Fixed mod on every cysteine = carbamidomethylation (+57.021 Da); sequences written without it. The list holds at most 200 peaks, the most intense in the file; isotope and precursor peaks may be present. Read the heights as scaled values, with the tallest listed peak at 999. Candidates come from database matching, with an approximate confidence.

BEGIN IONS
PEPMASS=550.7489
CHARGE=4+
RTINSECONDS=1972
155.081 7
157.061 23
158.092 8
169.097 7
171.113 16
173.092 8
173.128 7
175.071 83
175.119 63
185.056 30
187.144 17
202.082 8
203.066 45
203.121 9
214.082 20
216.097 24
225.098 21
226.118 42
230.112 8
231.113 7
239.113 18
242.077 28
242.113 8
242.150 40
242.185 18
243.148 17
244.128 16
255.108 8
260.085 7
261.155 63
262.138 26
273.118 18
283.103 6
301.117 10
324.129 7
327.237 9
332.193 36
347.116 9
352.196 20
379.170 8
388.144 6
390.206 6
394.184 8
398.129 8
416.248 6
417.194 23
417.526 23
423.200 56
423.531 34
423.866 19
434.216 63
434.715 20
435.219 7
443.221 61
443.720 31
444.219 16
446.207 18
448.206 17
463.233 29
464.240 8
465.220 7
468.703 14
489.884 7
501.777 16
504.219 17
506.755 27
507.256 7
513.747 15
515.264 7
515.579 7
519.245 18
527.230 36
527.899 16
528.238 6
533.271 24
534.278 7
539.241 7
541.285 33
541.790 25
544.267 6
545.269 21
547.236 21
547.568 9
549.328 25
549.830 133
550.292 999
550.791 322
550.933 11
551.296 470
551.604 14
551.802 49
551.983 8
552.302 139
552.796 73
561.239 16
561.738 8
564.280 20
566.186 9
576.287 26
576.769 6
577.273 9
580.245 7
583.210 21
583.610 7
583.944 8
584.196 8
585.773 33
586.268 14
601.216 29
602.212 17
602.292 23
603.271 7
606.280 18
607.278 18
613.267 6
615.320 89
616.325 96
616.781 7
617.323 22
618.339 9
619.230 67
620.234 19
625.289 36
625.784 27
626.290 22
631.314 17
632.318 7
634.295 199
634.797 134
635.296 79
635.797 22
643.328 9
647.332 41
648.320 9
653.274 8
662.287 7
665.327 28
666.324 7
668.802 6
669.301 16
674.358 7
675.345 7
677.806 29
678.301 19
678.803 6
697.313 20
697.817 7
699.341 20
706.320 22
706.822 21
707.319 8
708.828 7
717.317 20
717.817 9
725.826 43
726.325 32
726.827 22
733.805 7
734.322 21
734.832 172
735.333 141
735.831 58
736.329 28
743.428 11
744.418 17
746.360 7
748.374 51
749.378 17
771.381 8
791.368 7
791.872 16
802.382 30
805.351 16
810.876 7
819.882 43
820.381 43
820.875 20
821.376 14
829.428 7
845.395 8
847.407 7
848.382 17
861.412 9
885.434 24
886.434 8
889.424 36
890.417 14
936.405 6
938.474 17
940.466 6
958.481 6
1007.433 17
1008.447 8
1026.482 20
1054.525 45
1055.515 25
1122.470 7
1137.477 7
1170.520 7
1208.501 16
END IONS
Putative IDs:
* N(+0.98)SGSSQGLGGSPGSHSHTTMANK, probability 95%
Modified residues: deamidation on N1; Molecular formula: C86H138N30O36S; Mass error: +2.5 ppm; Matched intensity: 34%
Assigned peaks: 155.08 (int. PG) | 171.11 (int. GL) | 175.07 (a2+) | 185.06 (b2-H2O+) | 202.08 (int. GGS) | 203.07 (b2+) | 216.10 (int. SQ) | 225.10 (int. SH) | 239.11 (int. HT) | 242.08 (b3-H2O+) | 242.11 (int. GSP) | 244.13 (y2-NH3+) | 255.11 (int. SQG-H2O) | 260.09 (b3+) | 261.16 (y2+) | 273.12 (int. SQG) | 332.19 (y3+) | 347.12 (b4+) | 379.17 (int. PGSH) | 423.20 (y12+++) | 423.53 (y12+++ isotope) | 423.87 (y12+++ 2nd isotope) | 446.21 (y4-NH3+) | 463.23 (y4+) | 464.24 (y4+ isotope) | 513.75 (y9++) | 564.28 (y5+) | 576.77 (y11-H2O++) | 577.27 (y11-H2O++ isotope) | 585.77 (y11++) | 601.22 (b7-H2O+) | 602.21 (b7-NH3+) | 619.23 (b7+) | 620.23 (b7+ isotope) | 625.29 (y12-H2O++) | 634.30 (y12++) | 634.80 (y12++ isotope) | 635.30 (y12++ 2nd isotope) | 635.80 (y12++ 3rd isotope) | 665.33 (y6+) | 666.32 (y6+ isotope) | 668.80 (y13-H2O++) | 669.30 (y13-NH3++) | 677.81 (y13++) | 678.30 (y13++ isotope) | 678.80 (y13++ 2nd isotope) | 697.31 (y14-H2O++) | 697.82 (y14-H2O++ isotope) | 706.32 (y14++) | 706.82 (y14++ isotope) | 707.32 (y14++ 2nd isotope) | 725.83 (y15-H2O++) | 726.33 (y15-H2O++ isotope) | 726.83 (y15-H2O++ 2nd isotope) | 734.83 (y15++) | 735.33 (y15++ isotope) | 735.83 (y15++ 2nd isotope) | 736.33 (y15++ 3rd isotope) | 791.37 (y16++) | 802.38 (y7+) | 810.88 (y17-H2O++) | 819.88 (y17++) | 820.38 (y17++ isotope) | 820.88 (y17++ 2nd isotope) | 821.38 (y17++ 3rd isotope) | 889.42 (y8+) | 1026.48 (y9+) | 1170.52 (y11+)

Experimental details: Sample origin: Homo sapiens. Sample conditions: material: peripheral blood mononuclear cell nuclear extract; treatment: none (nuclear proteome); extract: nuclear extract, FASP digest; method: label-free, SAX fractionation; fraction: SAX pH 11. The protease here was trypsin. Fragmentation technique: HCD.